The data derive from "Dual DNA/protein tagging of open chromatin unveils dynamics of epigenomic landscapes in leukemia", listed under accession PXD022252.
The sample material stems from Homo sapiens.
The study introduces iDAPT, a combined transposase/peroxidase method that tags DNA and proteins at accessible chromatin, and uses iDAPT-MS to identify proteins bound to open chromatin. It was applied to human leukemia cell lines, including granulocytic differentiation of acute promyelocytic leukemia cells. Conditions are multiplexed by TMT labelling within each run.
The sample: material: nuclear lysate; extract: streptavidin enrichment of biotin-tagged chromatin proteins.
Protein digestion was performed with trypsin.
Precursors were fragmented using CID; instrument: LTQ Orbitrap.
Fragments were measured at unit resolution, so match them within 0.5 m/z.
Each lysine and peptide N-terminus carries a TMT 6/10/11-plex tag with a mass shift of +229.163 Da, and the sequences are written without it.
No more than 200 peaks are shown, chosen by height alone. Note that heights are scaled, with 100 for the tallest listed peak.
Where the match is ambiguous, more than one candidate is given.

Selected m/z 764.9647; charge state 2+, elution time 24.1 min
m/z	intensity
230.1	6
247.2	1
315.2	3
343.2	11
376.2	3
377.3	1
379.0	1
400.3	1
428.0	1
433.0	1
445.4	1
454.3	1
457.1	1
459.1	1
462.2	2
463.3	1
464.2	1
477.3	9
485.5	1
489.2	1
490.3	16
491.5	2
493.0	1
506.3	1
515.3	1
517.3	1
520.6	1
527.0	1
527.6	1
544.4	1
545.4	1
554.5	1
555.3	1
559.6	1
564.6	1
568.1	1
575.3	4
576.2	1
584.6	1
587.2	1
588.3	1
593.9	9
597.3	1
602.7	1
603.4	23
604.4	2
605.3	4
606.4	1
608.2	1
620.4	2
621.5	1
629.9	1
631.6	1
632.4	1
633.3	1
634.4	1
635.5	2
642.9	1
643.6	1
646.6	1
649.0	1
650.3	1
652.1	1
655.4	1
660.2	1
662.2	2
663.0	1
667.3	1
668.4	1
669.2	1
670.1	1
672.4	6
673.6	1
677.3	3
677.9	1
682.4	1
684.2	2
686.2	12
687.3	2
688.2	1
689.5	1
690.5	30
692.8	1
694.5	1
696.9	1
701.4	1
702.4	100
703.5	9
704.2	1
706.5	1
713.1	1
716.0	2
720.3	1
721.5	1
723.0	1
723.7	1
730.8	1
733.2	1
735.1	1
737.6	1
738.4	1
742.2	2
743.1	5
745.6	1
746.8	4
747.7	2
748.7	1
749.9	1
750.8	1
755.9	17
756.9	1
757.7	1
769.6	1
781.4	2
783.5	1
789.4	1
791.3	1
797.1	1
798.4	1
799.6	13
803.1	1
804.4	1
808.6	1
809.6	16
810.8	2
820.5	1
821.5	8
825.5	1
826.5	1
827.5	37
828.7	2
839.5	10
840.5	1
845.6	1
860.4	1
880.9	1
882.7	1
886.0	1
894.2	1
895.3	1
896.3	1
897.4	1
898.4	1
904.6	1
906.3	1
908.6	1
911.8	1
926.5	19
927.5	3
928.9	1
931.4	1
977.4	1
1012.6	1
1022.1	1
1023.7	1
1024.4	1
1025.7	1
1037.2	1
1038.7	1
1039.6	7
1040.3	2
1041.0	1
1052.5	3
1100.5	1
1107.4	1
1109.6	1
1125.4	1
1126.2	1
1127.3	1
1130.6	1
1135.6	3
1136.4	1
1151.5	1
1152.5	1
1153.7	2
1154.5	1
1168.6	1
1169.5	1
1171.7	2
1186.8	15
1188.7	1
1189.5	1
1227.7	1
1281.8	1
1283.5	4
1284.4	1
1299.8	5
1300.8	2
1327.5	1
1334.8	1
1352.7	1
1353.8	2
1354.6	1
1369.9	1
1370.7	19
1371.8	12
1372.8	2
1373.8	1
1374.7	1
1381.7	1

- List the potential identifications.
    LFLSHPQTK | 99%

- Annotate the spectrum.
  y4 at 702.4, b5 at 827.5, b4 at 690.5, b3 at 603.4, y6 at 926.5, precursor-18^2 at 755.9, b5-18 at 809.6, b2 at 490.3, y8 at 1186.8, b1 at 343.2, y5 at 839.5, y2 at 477.3, y4 iso1 at 703.5, y8^2 at 593.9, y5-18 at 821.5, y7 at 1039.6, b4-18 at 672.4, y3 at 605.3, a3 at 575.3, y1 at 376.2, b7 at 1052.5, a1 at 315.2, b8-18 at 1135.6, y6 iso1 at 927.5, a2 at 462.2, b8 at 1153.7, b3 iso1 at 604.4, y5 iso1 at 840.5, y3 iso1 at 606.4, y1 iso1 at 377.3

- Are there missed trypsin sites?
  The peptide contains none.

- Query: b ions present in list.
  b1, b2, b3, b4, b5, b7 and b8.

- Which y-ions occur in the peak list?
  y1, y2, y3, y4, y5, y6, y7 and y8.

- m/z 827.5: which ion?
  m/z 827.5: b5, the first 5 residues (LFLSH), charge 1+.